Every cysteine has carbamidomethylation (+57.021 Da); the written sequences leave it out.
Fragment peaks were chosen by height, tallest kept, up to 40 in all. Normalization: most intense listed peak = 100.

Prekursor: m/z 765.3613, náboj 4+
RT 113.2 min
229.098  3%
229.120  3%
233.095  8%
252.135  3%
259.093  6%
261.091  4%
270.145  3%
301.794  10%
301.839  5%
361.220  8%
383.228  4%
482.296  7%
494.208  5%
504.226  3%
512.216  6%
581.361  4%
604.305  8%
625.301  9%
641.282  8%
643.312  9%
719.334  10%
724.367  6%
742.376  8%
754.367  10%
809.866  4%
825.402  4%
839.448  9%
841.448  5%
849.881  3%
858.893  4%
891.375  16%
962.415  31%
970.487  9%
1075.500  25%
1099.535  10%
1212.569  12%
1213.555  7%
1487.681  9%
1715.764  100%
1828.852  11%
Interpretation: EMPTAIVVEEMIPMFQHLAGDDQDSVR
Conf.: almost certain, 99%
Mods: none
Molecular formula: C131H208N34O44S3
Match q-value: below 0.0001
Organism: Sordaria macrospora
Measured neutral mass: 3057.416 Da
Order taken from the database: E1-M2, P3-I6, F15-Q16, G20-D21, Q23-D24, S25-R27
Fragment annotation: 1715.764 y15; 962.415 y9; 1075.500 y10; 891.375 y8; 1212.569 y11; 1828.852 y16; 754.367 internal PMFQHL; 1099.535 b10; 719.334 y6; 970.487 b9; 1487.681 y13; 643.312 b6; 625.301 b6-H2O; 641.282 internal PMFQH; 233.095 a2; 361.220 y3; 604.305 y5; 742.376 b7; 482.296 internal PTAIV; 512.216 b5-H2O; 259.093 internal EE; 724.367 b7-H2O; 841.448 b8; 383.228 internal PTAI; 809.866 y14^2; 261.091 b2; 581.361 internal PTAIVV; 504.226 internal PMFQ; 270.145 internal PTA; 252.135 internal PTA-H2O; 849.881 y15-NH3^2; 229.120 internal VE; 229.098 internal MP

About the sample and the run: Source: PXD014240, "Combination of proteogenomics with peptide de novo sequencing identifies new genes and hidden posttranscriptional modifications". Sample origin: Sordaria macrospora. The sample: strain: R19027 (wild type); genotype: wild type; genome: PRJNA391581; material: mycelium; time: 7 days; medium: BMM liquid medium; method: trypsin digestion, pH 8. Proteins were digested with trypsin.